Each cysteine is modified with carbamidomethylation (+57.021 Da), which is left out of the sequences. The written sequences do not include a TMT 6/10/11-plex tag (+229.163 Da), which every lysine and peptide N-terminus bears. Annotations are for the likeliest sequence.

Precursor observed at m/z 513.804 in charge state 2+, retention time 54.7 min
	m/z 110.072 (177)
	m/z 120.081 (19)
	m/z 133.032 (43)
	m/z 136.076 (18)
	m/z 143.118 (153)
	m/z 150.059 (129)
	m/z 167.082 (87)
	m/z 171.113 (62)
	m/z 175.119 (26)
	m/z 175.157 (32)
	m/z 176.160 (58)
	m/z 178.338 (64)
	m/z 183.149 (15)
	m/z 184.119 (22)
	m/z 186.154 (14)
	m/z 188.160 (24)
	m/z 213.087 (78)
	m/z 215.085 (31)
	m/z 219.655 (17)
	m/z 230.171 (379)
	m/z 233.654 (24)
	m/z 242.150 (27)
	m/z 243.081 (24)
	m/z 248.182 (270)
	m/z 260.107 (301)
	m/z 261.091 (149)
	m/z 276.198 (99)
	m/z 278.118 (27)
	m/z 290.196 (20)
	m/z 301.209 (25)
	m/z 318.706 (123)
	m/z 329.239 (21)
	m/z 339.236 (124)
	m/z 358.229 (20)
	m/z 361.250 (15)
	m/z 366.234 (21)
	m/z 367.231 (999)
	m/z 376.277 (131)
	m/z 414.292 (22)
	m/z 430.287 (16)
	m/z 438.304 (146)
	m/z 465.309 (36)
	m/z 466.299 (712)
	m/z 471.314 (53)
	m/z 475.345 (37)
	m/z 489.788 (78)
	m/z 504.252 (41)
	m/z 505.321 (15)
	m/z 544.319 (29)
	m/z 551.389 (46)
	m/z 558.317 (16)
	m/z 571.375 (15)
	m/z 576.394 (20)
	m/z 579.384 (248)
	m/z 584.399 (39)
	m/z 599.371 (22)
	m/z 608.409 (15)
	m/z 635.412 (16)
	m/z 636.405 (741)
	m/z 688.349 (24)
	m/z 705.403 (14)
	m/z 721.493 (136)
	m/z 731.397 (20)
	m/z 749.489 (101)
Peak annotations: y1 +M at 150.06, y2 +Q at 278.12, b1 +H at 367.23, b2 +V at 466.30, b3 +I at 579.38, b4 +G at 636.41, b4++ at 318.71, b5 +L at 749.49, y2-H2O at 260.11, y2-NH3 at 261.09, a1 at 339.24, a2 at 438.30, a3 at 551.39, a4 at 608.41, a5 at 721.49, internal IG-CO at 143.12, internal IG at 171.11, internal LQ at 242.15, Imm-H at 110.07, tag ion at 230.17
Top candidate: HVIGLQM
Probability: 98%
Intensity explained: 73%; Bonds covered: 6 of 6; Source protein: Transgelin (TAGLN, Q01995); Position in protein: 173-179; Species: Homo sapiens; Termini: one end was not made by the enzyme; Residues the ladder does not order: none

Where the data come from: The specimen is from Homo sapiens. Recorded for this sample: material: lower extremity artery. Cleavage enzyme: trypsin. Precursors were fragmented using HCD; instrument: TripleTOF 5600.